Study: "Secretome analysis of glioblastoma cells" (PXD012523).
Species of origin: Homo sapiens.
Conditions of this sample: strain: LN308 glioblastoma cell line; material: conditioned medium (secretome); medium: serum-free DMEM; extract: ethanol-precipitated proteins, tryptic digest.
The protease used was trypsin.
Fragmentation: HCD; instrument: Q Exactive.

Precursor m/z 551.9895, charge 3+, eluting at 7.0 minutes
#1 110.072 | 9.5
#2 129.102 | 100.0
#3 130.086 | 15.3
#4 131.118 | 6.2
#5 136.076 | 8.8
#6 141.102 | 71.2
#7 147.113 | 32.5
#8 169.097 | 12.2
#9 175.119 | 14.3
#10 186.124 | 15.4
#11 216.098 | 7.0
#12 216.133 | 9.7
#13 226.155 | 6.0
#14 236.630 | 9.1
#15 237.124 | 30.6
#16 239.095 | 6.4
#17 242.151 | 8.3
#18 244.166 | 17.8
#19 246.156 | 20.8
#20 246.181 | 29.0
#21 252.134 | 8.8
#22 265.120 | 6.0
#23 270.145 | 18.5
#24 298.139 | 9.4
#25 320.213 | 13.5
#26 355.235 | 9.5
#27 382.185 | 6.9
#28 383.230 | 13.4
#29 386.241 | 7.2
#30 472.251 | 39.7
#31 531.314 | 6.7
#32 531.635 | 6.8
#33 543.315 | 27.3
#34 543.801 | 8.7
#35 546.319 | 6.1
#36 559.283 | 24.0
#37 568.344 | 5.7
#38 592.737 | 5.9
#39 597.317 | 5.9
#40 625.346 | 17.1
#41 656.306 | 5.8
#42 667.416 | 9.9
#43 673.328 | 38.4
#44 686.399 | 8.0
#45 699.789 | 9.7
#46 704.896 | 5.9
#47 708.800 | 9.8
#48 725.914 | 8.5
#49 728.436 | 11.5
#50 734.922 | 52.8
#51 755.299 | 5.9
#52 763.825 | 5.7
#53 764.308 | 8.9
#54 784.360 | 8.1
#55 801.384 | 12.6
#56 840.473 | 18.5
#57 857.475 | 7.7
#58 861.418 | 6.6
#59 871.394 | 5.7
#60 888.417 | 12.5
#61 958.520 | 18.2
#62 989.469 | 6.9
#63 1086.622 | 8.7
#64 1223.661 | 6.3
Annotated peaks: [(147.113, "y1"), (246.181, "y2"), (543.315, "y5"), (728.436, "y7"), (857.475, "y8"), (958.520, "y9"), (1086.622, "y10"), (686.399, "y13^2"), (734.922, "y14^2"), (568.344, "b5"), (704.896, "b13^2"), (129.102, "y1-H2O"), (130.086, "y1-NH3"), (725.914, "y14-H2O^2"), (546.319, "p-NH3^3"), (252.134, "internal-PTA-H2O"), (270.145, "internal-PTA"), (298.139, "internal-PAE"), (383.230, "internal-PTAI")]
Likeliest peptide: K[Carbamidomethyl]PTAIKTEGKPAEVK
P(correct): 55%
Other possibilities: [Carbamidomethyl]-KPTAIKTEGKPAEVK, probability 35%
Localization is not certain.
Protein match: Microtubule-associated protein 4 (MAP4, P27816); Species: Homo sapiens; Observed mass: 1652.947 Da